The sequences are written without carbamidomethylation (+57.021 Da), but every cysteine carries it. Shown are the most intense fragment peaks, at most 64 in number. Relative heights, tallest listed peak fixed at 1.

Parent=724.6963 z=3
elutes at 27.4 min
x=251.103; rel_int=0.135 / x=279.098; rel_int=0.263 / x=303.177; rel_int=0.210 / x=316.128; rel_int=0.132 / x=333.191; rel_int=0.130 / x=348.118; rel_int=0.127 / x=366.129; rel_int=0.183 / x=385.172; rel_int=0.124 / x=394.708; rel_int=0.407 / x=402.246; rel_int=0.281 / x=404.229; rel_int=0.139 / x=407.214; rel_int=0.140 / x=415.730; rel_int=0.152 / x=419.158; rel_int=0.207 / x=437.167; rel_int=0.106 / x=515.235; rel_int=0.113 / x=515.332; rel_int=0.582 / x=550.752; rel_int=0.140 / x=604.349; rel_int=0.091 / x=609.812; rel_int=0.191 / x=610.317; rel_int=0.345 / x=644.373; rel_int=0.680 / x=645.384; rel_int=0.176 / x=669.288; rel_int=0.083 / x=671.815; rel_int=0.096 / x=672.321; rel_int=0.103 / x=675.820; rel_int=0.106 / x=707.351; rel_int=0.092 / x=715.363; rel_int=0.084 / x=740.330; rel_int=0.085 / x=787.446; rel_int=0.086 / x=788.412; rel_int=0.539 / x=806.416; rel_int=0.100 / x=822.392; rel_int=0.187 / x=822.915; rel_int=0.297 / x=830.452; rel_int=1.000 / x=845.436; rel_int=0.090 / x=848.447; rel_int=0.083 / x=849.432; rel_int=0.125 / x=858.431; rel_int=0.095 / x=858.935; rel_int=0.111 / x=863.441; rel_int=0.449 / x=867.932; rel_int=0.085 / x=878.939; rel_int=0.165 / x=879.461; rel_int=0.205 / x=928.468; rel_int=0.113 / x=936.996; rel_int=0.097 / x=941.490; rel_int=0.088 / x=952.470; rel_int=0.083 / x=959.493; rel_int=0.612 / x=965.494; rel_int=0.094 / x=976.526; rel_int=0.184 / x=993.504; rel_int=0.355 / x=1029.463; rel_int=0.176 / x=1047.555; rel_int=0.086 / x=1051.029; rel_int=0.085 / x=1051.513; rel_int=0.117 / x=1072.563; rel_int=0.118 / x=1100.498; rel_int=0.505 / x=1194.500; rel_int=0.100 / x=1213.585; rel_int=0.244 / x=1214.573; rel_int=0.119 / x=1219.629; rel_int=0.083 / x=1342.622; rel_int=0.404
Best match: ADGGNITRDEALEWELVQR
Reliability: 99%
Modified residues: none
Chemical formula: C92H146N28O33
Calculated monoisotopic mass: 2171.0607 Da
Mass error: +2.9 ppm
Intensity explained: 51%
Protein match: Lipoprotein (MXAN_0662, Q1DEJ3)
Position in protein: 139-157
Protein's organism: Myxococcus xanthus
Measured neutral mass: 2171.067 Da
Annotation: 830.452 (y6+), 644.373 (y5+), 959.493 (y7+), 515.332 (y4+), 1100.498 (b11+), 1342.622 (b13+), 993.504 (y17++), 822.915 (y13++), 402.246 (y3+), 1213.585 (b12+), 303.177 (y2+), 879.461 (y14++), 1029.463 (b10+), 415.730 (y6++), 407.214 (y6-NH3++), 550.752 (b11++), 316.128 (int. EW), 515.235 (b10++), 672.321 (b13++ isotope), 671.815 (b13++), 941.490 (y7-H2O+), 1051.029 (y18++)

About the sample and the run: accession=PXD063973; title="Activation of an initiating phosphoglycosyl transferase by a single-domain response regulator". Source species: Myxococcus xanthus DK 1622. The sample: strain: DK1622 background; material: cells. Peptides were produced with trypsin as the protease. For these measurements the instrument was Orbitrap Exploris 480 and fragmentation was done by HCD.